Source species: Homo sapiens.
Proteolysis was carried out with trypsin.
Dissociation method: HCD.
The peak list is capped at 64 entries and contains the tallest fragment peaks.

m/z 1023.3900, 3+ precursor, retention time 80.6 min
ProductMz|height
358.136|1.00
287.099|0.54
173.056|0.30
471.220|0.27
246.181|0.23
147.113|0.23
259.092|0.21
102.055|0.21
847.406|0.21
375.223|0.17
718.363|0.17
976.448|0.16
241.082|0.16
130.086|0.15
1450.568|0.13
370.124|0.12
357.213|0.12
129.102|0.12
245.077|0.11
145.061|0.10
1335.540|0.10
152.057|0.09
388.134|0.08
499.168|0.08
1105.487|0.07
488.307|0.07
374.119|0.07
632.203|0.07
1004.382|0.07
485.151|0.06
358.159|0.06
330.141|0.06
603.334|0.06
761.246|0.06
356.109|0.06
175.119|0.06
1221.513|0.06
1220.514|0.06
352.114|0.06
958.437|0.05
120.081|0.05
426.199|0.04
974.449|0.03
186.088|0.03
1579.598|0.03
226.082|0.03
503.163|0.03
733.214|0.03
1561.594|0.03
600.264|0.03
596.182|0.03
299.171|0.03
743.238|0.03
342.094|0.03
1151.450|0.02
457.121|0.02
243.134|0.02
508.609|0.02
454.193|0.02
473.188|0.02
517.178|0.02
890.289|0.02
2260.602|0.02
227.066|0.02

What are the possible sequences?
[+43.0058]-ENAIEDEEEEEEEDDDEEEDDLEVK (prob. 99%)

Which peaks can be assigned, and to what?
102.055 is Imm-E | 129.102 is y1-H2O | 130.086 is y1-NH3 | 145.061 is a1 | 147.113 is y1 | 173.056 is b1 | 186.088 is internal-NA | 227.066 is internal-ED-H2O | 241.082 is internal-EE-H2O | 243.134 is internal-IE | 245.077 is internal-ED | 246.181 is y2 | 259.092 is internal-EE | 287.099 is b2 | 299.171 is internal-NAI | 330.141 is a3 | 356.109 is internal-EDE-H2O | 357.213 is y3-H2O | 358.136 is b3 | 358.159 is internal-IED | 370.124 is internal-EEE-H2O | 374.119 is internal-EDE | 375.223 is y3 | 388.134 is internal-EEE | 454.193 is b4-NH3 | 471.220 is b4 | 473.188 is internal-EDDL | 488.307 is y4 | 503.163 is internal-EDEE | 517.178 is internal-EEEE | 600.264 is b5 | 603.334 is y5 | 718.363 is y6 | 847.406 is y7 | 958.437 is y8-H2O | 976.448 is y8 | 1105.487 is y9 | 1220.514 is y10 | 1221.513 is y10 13C | 1335.540 is y11 | 1450.568 is y12 | 1561.594 is y13-H2O

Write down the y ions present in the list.
y1, y2, y3, y4, y5, y6, y7, y8, y9, y10, y11 and y12.

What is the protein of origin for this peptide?
Protein disulfide-isomerase A4 (PDIA4, P13667), residues 35 to 59.